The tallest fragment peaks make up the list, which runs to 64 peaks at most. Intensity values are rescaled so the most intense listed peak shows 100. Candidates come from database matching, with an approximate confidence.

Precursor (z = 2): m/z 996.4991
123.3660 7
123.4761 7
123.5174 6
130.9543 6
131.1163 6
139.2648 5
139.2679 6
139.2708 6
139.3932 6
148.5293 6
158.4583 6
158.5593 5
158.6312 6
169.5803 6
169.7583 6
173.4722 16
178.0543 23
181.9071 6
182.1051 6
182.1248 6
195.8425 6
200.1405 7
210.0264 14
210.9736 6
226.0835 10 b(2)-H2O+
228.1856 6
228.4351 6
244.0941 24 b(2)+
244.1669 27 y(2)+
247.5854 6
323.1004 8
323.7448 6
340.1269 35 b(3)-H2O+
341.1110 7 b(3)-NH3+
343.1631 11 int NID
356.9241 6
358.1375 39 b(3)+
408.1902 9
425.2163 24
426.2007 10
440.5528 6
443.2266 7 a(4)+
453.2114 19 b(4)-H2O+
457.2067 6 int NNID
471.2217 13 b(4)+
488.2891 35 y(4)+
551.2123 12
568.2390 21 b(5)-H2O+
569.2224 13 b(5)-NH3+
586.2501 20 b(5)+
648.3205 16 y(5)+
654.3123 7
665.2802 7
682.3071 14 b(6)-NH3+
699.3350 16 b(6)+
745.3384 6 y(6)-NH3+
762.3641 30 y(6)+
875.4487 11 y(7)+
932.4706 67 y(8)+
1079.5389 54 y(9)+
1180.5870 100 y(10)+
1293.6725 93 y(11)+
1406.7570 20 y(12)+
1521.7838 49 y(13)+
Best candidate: ENNIDILTFGINC[Carbamidomethyl]PFPK
How sure: confident
PTMs: carbamidomethylation on C13; Calculated monoisotopic mass: 1990.9822 Da; Error: +0.7 ppm; Cleavages seen: 13 of 16; Species: Kuenenia stuttgartiensis; Cleavage: one end was not made by the enzyme

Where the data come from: In terms of species, the sample is from Candidatus Kuenenia stuttgartensis. Cleavage enzyme: trypsin. Acquisition details: instrument Orbitrap Fusion, fragmentation HCD.